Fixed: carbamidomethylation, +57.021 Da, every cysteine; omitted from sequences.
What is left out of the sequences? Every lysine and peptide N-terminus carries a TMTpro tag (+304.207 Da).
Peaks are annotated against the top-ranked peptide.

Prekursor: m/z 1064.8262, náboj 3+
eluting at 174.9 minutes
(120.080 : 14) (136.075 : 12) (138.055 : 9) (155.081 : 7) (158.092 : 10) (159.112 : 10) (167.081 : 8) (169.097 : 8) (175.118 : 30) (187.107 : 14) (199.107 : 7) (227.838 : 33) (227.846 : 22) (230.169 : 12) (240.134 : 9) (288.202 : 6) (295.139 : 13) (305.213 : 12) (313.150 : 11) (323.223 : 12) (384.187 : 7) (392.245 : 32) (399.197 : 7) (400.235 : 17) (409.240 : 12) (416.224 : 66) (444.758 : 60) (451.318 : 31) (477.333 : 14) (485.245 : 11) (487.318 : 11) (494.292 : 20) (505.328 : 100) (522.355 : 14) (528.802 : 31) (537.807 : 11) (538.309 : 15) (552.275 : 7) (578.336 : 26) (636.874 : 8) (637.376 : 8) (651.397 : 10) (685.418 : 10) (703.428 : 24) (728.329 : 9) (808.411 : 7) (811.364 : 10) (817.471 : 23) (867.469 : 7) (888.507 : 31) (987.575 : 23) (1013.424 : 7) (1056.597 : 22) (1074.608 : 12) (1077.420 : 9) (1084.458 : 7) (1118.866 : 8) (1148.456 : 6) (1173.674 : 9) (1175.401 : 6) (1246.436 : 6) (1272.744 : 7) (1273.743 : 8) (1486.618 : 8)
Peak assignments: {"155.081": "int PG", "158.092": "y1-NH3", "159.112": "int VS-CO", "169.097": "int VS-H2O", "175.118": "y1", "187.107": "int VS", "199.107": "int PT", "295.139": "int PTN-H2O", "305.213": "cleaved tag", "313.150": "int PTN", "384.187": "int PTNA", "392.245": "b1", "399.197": "y4-NH3", "416.224": "y4", "477.333": "a2", "485.245": "y5-H3PO4", "487.318": "b2-H2O", "505.328": "b2", "685.418": "b4-H2O", "703.428": "b4", "728.329": "y8-H3PO4", "817.471": "b5", "888.507": "b6", "987.575": "b7", "1056.597": "b8-H2O", "1074.608": "b8", "1077.420": "y11-H3PO4", "1148.456": "y12-H3PO4", "1173.674": "b9", "1175.401": "y11", "1246.436": "y12", "1272.744": "b10", "1273.743": "b10 iso1"}
Candidate: SIPTNAVSVVSSVDSAQASDM(ox)GGES(ph)PGSR (secure, 99%)
PTMs: oxidation on M21 and phosphorylation on S25 | Monoisotopic mass: 3191.4614 Da | Precursor mass error: -1.5 ppm | Share of listed intensity explained: 55% | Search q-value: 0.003 | Protein: Lipopolysaccharide-responsive and beige-like anchor protein (LRBA, P50851) | Position in protein: 1743-1771 | Organism: Homo sapiens | Specificity: one end was not made by the enzyme

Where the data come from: The sample is from Homo sapiens. Recorded for this sample: method: TMTpro 18-plex, Orbitrap HCD MS2. Peptides were generated by digestion with trypsin. The experiment used HCD for fragmentation.